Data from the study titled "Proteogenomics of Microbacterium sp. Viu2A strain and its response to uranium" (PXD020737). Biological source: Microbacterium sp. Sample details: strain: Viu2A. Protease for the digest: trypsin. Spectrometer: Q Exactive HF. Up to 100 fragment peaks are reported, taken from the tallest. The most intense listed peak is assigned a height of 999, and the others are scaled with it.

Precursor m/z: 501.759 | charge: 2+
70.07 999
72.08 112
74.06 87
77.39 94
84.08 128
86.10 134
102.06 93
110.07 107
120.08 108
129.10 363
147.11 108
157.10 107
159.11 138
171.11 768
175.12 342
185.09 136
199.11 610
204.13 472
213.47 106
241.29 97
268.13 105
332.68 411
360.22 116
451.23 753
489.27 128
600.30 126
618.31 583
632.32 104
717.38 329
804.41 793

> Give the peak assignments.
y1 at 147.11, y2 at 204.13, y4 at 360.22, y5 at 489.27, y6 at 618.31, y7 at 717.38, y8 at 804.41, y9^2 at 451.23, b2 at 199.11, y1-H2O at 129.10, y6-H2O at 600.30, b3-H2O at 268.13, a1 at 74.06, a2 at 171.11, internal GV at 157.10, internal PS at 185.09, imm P at 70.07, imm V at 72.08, imm K-NH3 at 84.08, imm E at 102.06

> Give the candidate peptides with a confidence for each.
TPSVEEGVGK
Chance of being right: 99%

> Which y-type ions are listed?
y1, y2, y4, y5, y6, y7, y8 and y9.

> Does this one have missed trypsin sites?
Zero.

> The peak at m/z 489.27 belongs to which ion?
The peak at m/z 489.27 is assigned to y5, which represents the last 5 residues (EGVGK), charge 1+.